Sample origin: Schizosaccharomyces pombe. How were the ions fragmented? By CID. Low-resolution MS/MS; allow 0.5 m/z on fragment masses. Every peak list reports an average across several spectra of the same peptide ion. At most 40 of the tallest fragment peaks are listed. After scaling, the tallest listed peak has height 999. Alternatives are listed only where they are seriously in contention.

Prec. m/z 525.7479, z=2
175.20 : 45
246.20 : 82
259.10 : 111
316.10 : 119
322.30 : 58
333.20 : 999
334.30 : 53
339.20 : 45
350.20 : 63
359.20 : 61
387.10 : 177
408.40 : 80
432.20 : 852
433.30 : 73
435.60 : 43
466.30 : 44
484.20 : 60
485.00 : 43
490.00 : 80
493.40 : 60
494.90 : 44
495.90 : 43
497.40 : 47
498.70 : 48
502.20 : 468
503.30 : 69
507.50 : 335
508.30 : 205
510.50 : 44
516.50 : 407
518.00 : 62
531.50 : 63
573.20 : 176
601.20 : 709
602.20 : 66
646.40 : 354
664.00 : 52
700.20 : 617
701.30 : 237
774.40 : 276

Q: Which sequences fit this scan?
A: EM[+15.9949]GADVVSAR, confident, 99%

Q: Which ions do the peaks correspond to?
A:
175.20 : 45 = y1
246.20 : 82 = y2
259.10 : 111 = b2-H2O
316.10 : 119 = b3-H2O
322.30 : 58 = unknown
333.20 : 999 = y3
334.30 : 53 = unknown
339.20 : 45 = unknown
350.20 : 63 = unknown
359.20 : 61 = y7 2+
387.10 : 177 = b4-H2O
408.40 : 80 = unknown
432.20 : 852 = y4
433.30 : 73 = y4 13C
435.60 : 43 = unknown
466.30 : 44 = unknown
484.20 : 60 = unknown
485.00 : 43 = unknown
490.00 : 80 = unknown
493.40 : 60 = unknown
494.90 : 44 = unknown
495.90 : 43 = unknown
497.40 : 47 = unknown
498.70 : 48 = unknown
502.20 : 468 = b5-H2O
503.30 : 69 = b5-H2O 13C
507.50 : 335 = unknown
508.30 : 205 = unknown
510.50 : 44 = unknown
516.50 : 407 = precursor-H2O 2+
518.00 : 62 = unknown
531.50 : 63 = unknown
573.20 : 176 = unknown
601.20 : 709 = b6-H2O
602.20 : 66 = b6-H2O 13C
646.40 : 354 = y6
664.00 : 52 = unknown
700.20 : 617 = unknown
701.30 : 237 = unknown
774.40 : 276 = y8